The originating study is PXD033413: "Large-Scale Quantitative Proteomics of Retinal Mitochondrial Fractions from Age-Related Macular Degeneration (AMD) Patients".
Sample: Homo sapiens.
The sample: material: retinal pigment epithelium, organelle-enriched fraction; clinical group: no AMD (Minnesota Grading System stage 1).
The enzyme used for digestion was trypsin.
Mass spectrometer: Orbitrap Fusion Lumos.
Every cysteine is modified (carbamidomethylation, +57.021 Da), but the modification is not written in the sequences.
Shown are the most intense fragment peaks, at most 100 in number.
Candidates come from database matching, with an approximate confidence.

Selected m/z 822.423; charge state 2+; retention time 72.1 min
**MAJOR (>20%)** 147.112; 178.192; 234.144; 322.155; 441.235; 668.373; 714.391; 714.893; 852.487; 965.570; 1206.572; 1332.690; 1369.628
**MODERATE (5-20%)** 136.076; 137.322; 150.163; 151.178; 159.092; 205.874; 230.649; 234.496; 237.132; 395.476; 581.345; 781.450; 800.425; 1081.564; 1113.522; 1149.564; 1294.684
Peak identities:
a2 322.155
y6 668.373
y1 147.112
y9 965.570
y8 852.487
y7 781.450
immonium Y 136.076
y5 581.345
y12 1294.684
immonium W 159.092
Plausible peptides:
1. WYEEALAISPTHVK | 99%
Elemental formula: C77H114N18O22; Calculated monoisotopic mass: 1642.8355 Da; Backbone bonds with an ion: 7 of 13; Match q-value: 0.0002; Protein: Tetratricopeptide repeat protein 7B (TTC7B, Q86TV6); Organism: Homo sapiens; Measured neutral mass: 1642.831 Da; Order taken from the database: W1-Y2, E3-A5, P10-V13